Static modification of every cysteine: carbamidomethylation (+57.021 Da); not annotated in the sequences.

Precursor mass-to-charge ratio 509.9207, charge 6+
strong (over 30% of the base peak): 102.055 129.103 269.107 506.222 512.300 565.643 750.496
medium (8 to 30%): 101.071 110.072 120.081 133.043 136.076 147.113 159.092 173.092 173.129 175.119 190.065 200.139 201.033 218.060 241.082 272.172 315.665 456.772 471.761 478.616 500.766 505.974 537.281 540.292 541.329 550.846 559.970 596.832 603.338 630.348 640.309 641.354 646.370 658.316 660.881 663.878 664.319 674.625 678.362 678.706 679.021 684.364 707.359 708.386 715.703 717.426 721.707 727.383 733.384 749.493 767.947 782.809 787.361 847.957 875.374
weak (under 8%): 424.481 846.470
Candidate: GCETRN[Deamidated]GVEENICTLKLHENIARPSR [0.85]; none of these [0.15]
Monoisotopic mass: 3053.4771 Da
Precursor error: +1.1 ppm
Explained intensity: 39%
Backbone bonds with an ion: 13 of 25
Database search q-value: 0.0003
Residues whose order the peaks leave open: G1-C2, E3-V8, E19-S25
Fragment ions: 175.119 y1; 471.761 y8 2+; 540.292 y9 2+; 596.832 y10 2+; 660.881 y11 2+; 717.426 y12 2+; 478.616 y12 3+; 767.947 y13 2+; 512.300 y13 3+; 847.957 y14 2+; 565.643 y14 3+; 603.338 y15 3+; 641.354 y16 3+; 684.364 y17 3+; 727.383 y18 3+; 218.060 b2; 875.374 b8; 190.065 a2; 102.055 imm E; 110.072 imm H; 133.043 imm C(cam)

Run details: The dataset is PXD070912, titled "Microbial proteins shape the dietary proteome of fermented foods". Conditions of this sample: material: tempeh; extract: SDS lysate, S-Trap tryptic peptides. For digestion, trypsin was used. The instrument in this experiment was Orbitrap Exploris 480; ions were fragmented by HCD.